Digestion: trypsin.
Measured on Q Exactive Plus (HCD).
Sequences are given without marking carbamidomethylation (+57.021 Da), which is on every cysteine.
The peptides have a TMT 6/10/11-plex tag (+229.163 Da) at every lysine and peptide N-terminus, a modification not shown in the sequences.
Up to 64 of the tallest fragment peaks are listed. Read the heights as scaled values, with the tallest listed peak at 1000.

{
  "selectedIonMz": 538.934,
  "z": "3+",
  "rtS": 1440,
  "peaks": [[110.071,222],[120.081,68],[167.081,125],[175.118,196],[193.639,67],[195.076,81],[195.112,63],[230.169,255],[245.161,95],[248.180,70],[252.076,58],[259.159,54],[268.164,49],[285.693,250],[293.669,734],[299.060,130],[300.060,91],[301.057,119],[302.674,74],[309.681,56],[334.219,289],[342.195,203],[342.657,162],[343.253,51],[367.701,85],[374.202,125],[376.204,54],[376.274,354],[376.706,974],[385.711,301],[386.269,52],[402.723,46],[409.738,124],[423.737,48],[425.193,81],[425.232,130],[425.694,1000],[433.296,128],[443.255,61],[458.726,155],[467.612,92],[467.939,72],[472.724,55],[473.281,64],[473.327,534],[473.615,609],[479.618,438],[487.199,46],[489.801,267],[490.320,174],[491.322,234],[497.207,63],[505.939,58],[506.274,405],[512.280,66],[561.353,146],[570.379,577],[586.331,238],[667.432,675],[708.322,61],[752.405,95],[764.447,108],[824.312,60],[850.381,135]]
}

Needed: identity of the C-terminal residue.
Lysine (K).

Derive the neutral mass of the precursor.
Neutral mass: 1613.780 Da; formula: (m/z − 1.00728) × 3.

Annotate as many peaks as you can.
376.274,y1
473.327,y2
570.379,y3
285.693,y3^2
667.432,y4
334.219,y4^2
386.269,b1
193.639,b1^2
259.159,b2^2
342.657,b3^2
586.331,b3-98
293.669,b3-98^2
342.195,b4-98^2
850.381,b5-98
425.694,b5-98^2
506.274,parent-98^3
195.112,int(PP)
230.169,whole tag

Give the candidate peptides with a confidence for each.
RMS[Phospho]PS[Phospho]PPPK
Chance of being right: 0.99
Could also be: n/a

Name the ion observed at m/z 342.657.
At m/z 342.657 the ion is b3^2, which denotes the first 3 residues (RMS), charge 2+.

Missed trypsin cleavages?
1, located after R1.